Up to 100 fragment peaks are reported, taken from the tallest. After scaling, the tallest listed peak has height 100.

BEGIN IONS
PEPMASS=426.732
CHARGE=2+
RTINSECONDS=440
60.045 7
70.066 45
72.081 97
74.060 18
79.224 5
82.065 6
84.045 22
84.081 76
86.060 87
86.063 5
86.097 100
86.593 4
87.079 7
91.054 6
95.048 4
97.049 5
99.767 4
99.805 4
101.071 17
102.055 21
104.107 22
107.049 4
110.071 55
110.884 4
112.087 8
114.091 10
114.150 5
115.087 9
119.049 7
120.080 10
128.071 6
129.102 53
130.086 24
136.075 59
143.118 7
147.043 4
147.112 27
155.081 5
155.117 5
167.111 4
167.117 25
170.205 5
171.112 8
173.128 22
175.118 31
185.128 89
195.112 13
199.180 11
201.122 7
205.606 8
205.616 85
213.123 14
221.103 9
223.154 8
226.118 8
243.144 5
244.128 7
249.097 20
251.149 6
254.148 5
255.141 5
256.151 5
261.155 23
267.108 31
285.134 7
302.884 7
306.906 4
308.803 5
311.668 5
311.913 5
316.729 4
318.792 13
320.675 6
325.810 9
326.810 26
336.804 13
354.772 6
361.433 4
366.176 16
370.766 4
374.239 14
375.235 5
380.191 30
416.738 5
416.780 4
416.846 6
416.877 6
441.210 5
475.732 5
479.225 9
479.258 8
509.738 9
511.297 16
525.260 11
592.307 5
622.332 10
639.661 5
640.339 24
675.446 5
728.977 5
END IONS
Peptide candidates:
1. (ac)-AVEHINK: 80%
Measured neutral mass: 851.449 Da
Interpreted peaks:
86.097  immonium L/I
72.081  immonium V
185.128  a_2
86.060  a_1
84.081  immonium K-NH3
110.071  immonium H
129.102  y_1-H2O
380.191  internal EHI
147.112  y_1
130.086  y_1-NH3
640.339  y_5
261.155  y_2
84.045  immonium E-H2O
102.055  immonium E
511.297  y_4
366.176  internal VEH
374.239  y_3
213.123  b_2
195.112  b_2-H2O
622.332  y_5-H2O
479.225  b_4
479.258  internal VEHI
244.128  y_2-NH3
320.675  y_5 2+
256.151  y_4 2+
592.307  b_5
311.668  y_5-H2O 2+
243.144  y_2-H2O

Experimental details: The material is from Mus musculus. Experimental condition: genotype: wild type; treatment: anti-MCCA antibody pull-down. Protein digestion was performed with trypsin. Data were collected with HCD fragmentation on Q Exactive.